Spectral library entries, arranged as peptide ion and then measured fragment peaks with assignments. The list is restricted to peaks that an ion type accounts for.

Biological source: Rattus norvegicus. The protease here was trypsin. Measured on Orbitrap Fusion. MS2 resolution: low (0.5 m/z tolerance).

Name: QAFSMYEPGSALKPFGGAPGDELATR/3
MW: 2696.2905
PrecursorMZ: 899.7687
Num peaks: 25
120.22 7 Imm-F
136.05 14 Imm-Y
172.10 22 a2
175.09 7 y1
182.13 10 b2-H2O
200.14 13 b2
276.11 5 y2
330.10 14 b3-NH3 or y3-NH3
347.20 16 y3 or b3
406.20 7 a4
417.22 16 b4-NH3
460.36 9 y4
589.36 25 y5
590.36 9 y5 iso1
644.52 6 y13^2+
839.43 10 b7-H2O
858.45 23 y8
859.38 12 y8 iso1
921.24 22 y19^2+
986.38 10 y10
1043.61 13 y11
1190.67 11 y12
1191.60 5 y12 iso1
1287.69 100 y13
1288.65 63 y13 iso1
Est. probability: 98%

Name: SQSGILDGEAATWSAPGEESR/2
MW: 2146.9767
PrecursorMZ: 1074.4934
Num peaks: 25
159.07 16 Imm-W
175.12 20 y1
216.18 40 b2
262.08 22 y2
286.19 27 b3-NH3
342.11 35 b4-H2O
360.10 33 b4
373.15 14 y3-H2O
391.15 26 y3
568.38 20 b6-H2O
674.36 100 y6
675.33 44 y6 iso1
745.39 32 y7
746.47 17 y7 iso1
832.40 50 y8
833.28 22 y8 iso1
1018.48 59 y9
1019.44 38 y9 iso1
1119.57 42 y10
1120.62 25 y10 iso1
1190.59 39 y11
1191.49 30 y11 iso1
1261.66 37 y12
1262.62 16 y12 iso1
1447.59 20 y14
Est. probability: 99%